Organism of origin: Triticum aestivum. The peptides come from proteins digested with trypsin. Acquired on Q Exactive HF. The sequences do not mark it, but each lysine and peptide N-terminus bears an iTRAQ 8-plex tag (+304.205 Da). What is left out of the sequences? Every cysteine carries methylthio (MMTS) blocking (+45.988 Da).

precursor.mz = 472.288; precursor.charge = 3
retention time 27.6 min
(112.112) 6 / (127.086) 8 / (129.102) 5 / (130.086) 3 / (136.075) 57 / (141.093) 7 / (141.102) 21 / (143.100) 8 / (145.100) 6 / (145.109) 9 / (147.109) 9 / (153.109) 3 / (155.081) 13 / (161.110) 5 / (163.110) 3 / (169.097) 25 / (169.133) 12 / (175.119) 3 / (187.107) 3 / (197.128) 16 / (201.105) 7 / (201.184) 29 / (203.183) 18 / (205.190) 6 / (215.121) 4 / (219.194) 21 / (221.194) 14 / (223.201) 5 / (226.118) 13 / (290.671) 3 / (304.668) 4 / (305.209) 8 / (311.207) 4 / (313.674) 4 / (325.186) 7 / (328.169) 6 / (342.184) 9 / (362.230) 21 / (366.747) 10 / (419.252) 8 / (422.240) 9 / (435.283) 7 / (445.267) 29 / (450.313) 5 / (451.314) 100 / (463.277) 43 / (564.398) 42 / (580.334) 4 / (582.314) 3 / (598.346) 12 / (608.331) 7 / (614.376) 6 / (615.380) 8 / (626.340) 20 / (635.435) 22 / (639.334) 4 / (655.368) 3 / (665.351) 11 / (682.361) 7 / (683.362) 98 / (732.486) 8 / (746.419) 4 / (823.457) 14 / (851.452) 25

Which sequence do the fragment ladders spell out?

Precursor m/z 472.288, charge 3+, neutral mass 1413.842 Da.

For the y series, read from the C-terminus and start from water plus a proton (19.018):
y1 451.314: +432.296 = K(+304.21)
y2 564.398: +113.084 = L/I
y3 635.435: +71.037 = A
y4 732.486: +97.051 = P
Remaining mass between the last y ion and MH+: 682.36 = a gap, not read here

b ladder, starting at 1.007 for a proton, read from the N-terminus:
b1 362.230: +361.223 = G with the terminal +304.21
b2 463.277: +101.047 = T
b3 626.340: +163.063 = Y
b4 683.362: +57.022 = G
b6 851.452: +168.090 = maybe A + P; order not shown
How far from the last b ion to MH+ minus water? 545.39 = maybe K(+304.21) + L/I; order not shown

The matched peptide reads GTYGPAIK and has a calculated mass of 1413.844 Da. The steps do not tell L from I, so the letters chosen there are not shown by the ladders.

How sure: 99%
Fragment assignments: 451.31 = y_1 | 564.40 = y_2 | 635.44 = y_3 | 732.49 = y_4 | 366.75 = y_4^2 | 362.23 = b_1 | 463.28 = b_2 | 626.34 = b_3 | 683.36 = b_4 | 851.45 = b_6 | 445.27 = b_2-H2O | 608.33 = b_3-H2O | 665.35 = b_4-H2O | 435.28 = a_2 | 598.35 = a_3 | 655.37 = a_4 | 823.46 = a_6 | 127.09 = internal GP-CO | 141.10 = internal PA-CO | 155.08 = internal GP | 169.10 = internal PA | 226.12 = internal GPA | 136.08 = imm(Y) | 305.21 = tag ion